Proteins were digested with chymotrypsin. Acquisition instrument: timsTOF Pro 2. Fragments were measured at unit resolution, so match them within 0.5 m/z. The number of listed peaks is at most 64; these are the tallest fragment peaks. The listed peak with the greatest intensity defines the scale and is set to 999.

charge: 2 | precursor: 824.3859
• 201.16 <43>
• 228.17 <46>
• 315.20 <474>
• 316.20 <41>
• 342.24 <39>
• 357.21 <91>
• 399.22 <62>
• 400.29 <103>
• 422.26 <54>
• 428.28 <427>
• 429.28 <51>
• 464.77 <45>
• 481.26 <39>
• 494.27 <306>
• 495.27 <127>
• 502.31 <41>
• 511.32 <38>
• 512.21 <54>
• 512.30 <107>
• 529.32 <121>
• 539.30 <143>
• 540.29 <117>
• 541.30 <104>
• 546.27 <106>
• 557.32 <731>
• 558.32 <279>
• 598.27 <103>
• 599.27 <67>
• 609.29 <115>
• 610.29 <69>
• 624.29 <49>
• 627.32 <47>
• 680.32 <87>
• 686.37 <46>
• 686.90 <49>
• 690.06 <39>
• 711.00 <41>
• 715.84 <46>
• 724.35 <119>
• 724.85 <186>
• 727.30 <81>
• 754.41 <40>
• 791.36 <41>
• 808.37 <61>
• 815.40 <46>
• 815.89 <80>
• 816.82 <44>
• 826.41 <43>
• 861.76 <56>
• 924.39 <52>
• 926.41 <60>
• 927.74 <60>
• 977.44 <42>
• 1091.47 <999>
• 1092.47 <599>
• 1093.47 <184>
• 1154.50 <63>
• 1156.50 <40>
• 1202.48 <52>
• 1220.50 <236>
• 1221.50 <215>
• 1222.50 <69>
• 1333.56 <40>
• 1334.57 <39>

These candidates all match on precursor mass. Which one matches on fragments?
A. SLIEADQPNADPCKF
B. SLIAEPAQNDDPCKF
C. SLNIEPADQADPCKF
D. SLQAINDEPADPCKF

C. Matching b and y ions: 7 for A, 7 for B, 15 for C and 10 for D.

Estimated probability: 99%
Matched peaks:
- b2, 201.16
- b3, 315.20
- a4, 400.29
- b4, 428.28
- b4 M+1, 429.28
- y4, 494.27
- y4 M+1, 495.27
- a5, 529.32
- b5-H2O, 539.30
- y10++, 546.27
- b5, 557.32
- b5 M+1, 558.32
- y5, 609.29
- y6, 680.32
- y13++, 724.35
- y7-NH3, 791.36
- y7, 808.37
- precursor-H2O++, 815.40
- y9-NH3, 977.44
- y10, 1091.47
- y10 M+1, 1092.47
- b11, 1154.50
- y11-H2O, 1202.48
- y11, 1220.50
- y11 M+1, 1221.50
- y12, 1333.56
- y12 M+1, 1334.57